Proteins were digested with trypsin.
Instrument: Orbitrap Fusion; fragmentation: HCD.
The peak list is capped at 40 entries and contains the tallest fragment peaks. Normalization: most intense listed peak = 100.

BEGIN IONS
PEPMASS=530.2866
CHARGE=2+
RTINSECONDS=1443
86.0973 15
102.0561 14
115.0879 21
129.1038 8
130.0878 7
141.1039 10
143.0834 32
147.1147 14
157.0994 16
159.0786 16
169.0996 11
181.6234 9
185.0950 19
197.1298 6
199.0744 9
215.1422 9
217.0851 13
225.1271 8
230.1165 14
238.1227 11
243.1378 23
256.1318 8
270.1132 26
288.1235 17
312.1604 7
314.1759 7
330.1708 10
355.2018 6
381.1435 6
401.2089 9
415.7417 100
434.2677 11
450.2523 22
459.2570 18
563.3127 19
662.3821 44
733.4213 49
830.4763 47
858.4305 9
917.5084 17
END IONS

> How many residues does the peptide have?
11 amino acid residues.

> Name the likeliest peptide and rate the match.
AASPAVETSVK
Confidence in the match: 0.99
Alternative assignments: none

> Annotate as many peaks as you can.
E immonium 102.0561
a2 115.0879
y1-H2O 129.1038
y1-NH3 130.0878
int PA-CO 141.1039
b2 143.0834
y1 147.1147
int SP-CO 157.0994
int AS 159.0786
int PA 169.0996
int SP 185.0950
b3 230.1165
int ASP-H2O 238.1227
int ASP 256.1318
int VET-H2O 312.1604
int VET 330.1708
int SPAV 355.2018
int AVET 401.2089
y8++ 415.7417
y4 434.2677
y9-H2O++ 450.2523
y9++ 459.2570
y5 563.3127
y6 662.3821
y7 733.4213
y8 830.4763
y9 917.5084